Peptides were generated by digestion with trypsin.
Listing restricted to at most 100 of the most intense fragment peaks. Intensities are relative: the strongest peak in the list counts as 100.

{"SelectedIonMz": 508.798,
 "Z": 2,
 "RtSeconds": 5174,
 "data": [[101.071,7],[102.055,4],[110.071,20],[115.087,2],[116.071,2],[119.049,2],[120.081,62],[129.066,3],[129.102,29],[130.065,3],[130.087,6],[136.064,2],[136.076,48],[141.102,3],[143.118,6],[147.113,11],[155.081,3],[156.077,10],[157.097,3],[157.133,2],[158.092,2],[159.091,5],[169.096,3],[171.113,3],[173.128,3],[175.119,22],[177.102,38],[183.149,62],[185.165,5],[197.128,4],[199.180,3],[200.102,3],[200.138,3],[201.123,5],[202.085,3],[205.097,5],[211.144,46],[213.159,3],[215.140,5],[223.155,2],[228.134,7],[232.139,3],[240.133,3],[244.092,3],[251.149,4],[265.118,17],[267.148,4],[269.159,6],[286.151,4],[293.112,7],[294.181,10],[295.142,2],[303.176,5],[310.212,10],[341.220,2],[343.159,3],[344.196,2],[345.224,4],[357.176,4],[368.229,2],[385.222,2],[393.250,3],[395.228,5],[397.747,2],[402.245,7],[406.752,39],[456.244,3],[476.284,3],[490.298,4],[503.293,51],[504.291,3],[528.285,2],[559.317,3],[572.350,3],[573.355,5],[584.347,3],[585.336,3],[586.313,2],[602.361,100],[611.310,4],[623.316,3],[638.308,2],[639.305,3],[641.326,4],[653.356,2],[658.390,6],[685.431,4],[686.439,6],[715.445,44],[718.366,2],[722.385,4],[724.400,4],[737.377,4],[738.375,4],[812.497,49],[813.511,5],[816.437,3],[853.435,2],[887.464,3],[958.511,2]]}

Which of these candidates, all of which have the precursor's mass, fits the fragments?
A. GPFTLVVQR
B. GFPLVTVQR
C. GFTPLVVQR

Option: B; peptide: GFPLVTVQR. Looking at matched b and y ions, we get 5 for A, 9 for B and 6 for C.

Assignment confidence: 99%
Peaks accounted for: 101.07 [imm Q]; 120.08 [imm F]; 158.09 [y1-NH3]; 173.13 [int VT-CO]; 175.12 [y1]; 177.10 [a2]; 183.15 [int PL-CO]; 185.17 [int LV-CO]; 200.14 [int VQ-CO]; 201.12 [int VT]; 205.10 [b2]; 211.14 [int PL]; 213.16 [int LV]; 228.13 [int VQ]; 286.15 [y2-NH3]; 303.18 [y2]; 310.21 [int PLV]; 385.22 [y3-NH3]; 397.75 [y7-H2O^2]; 402.25 [y3]; 406.75 [y7^2]; 503.29 [y4]; 584.35 [y5-H2O]; 585.34 [y5-NH3]; 602.36 [y5]; 715.45 [y6]; 812.50 [y7]